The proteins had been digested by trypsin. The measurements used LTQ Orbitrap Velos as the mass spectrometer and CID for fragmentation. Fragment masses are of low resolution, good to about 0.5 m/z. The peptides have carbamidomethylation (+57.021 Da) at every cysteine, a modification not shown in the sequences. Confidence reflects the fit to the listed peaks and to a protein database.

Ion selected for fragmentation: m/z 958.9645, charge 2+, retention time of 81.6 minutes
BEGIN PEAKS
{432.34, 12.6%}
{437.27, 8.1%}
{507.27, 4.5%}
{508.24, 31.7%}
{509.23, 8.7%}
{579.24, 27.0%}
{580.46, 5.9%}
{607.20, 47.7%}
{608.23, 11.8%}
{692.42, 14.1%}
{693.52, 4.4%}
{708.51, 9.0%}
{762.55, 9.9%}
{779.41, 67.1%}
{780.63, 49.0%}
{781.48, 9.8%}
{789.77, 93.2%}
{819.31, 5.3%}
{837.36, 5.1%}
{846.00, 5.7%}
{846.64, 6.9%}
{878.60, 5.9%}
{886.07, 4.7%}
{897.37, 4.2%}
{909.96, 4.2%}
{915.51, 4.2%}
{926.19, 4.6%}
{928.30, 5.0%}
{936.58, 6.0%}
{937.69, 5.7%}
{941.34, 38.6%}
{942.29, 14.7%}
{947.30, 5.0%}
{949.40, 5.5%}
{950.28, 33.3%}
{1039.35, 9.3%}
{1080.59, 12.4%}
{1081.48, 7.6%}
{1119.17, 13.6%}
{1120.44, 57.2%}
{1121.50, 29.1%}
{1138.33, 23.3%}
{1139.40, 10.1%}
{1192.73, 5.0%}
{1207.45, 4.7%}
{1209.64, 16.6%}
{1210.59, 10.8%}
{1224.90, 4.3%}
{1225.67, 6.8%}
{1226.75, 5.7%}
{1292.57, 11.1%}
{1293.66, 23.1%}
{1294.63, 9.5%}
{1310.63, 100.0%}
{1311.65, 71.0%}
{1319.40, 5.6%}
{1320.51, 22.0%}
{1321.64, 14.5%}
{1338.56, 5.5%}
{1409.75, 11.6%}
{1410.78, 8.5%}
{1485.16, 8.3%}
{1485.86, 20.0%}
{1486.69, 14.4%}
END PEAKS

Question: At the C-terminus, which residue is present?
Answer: Lysine, written K.

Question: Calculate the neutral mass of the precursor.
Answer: From (m/z − 1.00728) × 2 we get 1915.914 Da.

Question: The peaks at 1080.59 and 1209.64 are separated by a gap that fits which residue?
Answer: Peak-to-peak difference 129.05; matches glutamate (E), residue mass 129.04.

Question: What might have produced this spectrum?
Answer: [Gln->pyro-Glu]-QDLPAVTEDSVSLFNGNK (0.99)

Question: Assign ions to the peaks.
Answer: 1310.63 y_12 | 789.77 y_15²⁺ | 1311.65 y_12 M+1 | 779.41 y_7 | 1120.44 b_11-H2O | 607.20 b_6 | 950.28 prec-H2O²⁺ | 508.24 b_5 | 579.24 y_5 | 1138.33 b_11 | 1293.66 y_12-NH3 | 1320.51 b_13-H2O | 1485.86 b_14 | 1209.64 y_11 | 1486.69 b_14 M+1 | 692.42 y_6 | 432.34 y_4 | 1080.59 y_10 | 608.23 b_6 M+1 | 1409.75 y_13 | 1292.57 y_12-H2O | 1210.59 y_11 M+1 | 1139.40 b_11 M+1 | 1294.63 y_12-NH3 M+1 | 1039.35 b_10 | 708.51 b_7 | 509.23 b_5 M+1 | 1410.78 y_13 M+1 | 437.27 b_4 | 1081.48 y_10 M+1 | 1225.67 b_12 | 878.60 y_8 | 1226.75 b_12 M+1 | 846.00 y_16²⁺ | 1338.56 b_13 | 819.31 b_8-H2O | 837.36 b_8 | 1207.45 b_12-H2O | 693.52 y_6 M+1